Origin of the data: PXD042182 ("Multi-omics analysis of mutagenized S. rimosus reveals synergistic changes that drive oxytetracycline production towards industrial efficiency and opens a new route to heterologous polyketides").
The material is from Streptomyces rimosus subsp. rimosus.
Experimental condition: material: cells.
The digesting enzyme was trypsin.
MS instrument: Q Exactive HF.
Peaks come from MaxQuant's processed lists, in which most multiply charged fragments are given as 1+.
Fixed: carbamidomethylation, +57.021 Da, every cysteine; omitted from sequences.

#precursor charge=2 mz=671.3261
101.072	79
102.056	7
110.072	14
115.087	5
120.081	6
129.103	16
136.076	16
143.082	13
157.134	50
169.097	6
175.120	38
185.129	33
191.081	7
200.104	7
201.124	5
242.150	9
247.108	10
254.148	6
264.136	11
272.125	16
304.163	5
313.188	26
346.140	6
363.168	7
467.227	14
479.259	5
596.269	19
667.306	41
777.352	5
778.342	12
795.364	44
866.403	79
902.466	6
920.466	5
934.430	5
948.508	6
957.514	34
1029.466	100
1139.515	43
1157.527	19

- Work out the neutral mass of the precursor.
  Neutral mass: 1340.638 Da; formula: (m/z − 1.00728) × 2.

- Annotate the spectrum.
  y1	175.12
y2	304.16
y3	467.23
y4	596.27
y5	667.31
y6	795.36
y7	866.40
y8	1029.47
y9	1157.53
b2	185.13
b3	313.19
y6-18	777.35
y6-17	778.34
y9-18	1139.52
a2	157.13
internal-AQ	200.10
internal-LQ	242.15
internal-QYA	363.17
Q immonium	101.07
E immonium	102.06
Y immonium	136.08

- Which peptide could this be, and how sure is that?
  ALQYAQAEYER
Est. probability: 0.99

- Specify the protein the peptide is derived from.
  Uncharacterized protein (SRIMR7_42545, A0ABY3ZEV8), residues 197 to 207.